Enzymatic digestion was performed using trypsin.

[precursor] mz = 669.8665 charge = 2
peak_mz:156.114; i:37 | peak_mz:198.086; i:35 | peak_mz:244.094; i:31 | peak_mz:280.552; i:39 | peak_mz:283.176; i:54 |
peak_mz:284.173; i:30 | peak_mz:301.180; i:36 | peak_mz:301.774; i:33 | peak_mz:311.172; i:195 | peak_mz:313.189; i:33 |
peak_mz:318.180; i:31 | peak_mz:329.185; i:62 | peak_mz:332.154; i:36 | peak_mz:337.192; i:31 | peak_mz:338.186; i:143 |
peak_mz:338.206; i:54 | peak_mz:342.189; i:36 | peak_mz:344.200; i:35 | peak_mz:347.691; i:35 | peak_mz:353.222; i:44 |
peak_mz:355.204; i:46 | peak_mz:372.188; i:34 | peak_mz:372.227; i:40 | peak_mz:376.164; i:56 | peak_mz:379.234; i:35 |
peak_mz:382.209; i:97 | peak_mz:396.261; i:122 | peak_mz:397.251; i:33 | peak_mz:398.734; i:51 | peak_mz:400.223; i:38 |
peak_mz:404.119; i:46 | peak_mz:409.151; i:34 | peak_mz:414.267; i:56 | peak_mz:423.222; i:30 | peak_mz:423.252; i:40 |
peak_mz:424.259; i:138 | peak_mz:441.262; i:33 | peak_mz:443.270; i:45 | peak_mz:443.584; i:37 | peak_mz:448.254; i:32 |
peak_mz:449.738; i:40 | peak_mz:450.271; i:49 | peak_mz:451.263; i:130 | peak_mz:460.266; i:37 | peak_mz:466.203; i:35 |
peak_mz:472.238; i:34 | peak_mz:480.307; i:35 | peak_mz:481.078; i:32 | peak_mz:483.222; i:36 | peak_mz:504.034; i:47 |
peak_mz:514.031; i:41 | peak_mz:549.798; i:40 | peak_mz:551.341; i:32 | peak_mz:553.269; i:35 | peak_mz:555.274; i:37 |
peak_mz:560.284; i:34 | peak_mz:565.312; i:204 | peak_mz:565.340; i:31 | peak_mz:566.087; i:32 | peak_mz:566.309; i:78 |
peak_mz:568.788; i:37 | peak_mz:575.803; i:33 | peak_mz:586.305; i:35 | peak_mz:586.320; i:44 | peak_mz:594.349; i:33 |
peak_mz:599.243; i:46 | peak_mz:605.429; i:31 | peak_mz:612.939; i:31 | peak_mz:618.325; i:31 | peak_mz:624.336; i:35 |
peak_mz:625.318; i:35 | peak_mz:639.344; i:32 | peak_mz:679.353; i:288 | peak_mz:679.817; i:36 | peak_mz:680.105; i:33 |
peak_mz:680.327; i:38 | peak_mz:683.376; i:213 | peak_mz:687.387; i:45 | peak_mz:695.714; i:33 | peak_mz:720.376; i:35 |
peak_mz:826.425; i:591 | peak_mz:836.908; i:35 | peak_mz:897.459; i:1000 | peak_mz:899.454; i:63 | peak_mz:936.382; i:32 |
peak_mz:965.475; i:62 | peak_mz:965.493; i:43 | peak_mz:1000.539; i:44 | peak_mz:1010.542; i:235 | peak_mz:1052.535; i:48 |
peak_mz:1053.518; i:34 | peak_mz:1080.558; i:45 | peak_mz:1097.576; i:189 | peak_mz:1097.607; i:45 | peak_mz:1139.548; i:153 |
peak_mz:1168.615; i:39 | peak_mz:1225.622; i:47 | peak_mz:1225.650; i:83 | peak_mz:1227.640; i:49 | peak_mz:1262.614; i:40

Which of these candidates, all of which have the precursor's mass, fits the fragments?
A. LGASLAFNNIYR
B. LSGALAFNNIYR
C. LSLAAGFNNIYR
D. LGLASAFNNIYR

Answer: A

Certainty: 99%
Peaks accounted for: 311.172 = b4-H2O | 329.185 = b4 | 338.186 = y2 | 376.164 = internal FNN | 424.259 = b5-H2O | 451.263 = y3 | 565.312 = y4 | 575.803 = y10-H2O++ | 679.353 = y5 | 826.425 = y6 | 897.459 = y7 | 1010.542 = y8 | 1080.558 = y9-NH3 | 1097.576 = y9 | 1168.615 = y10 | 1225.622 = y11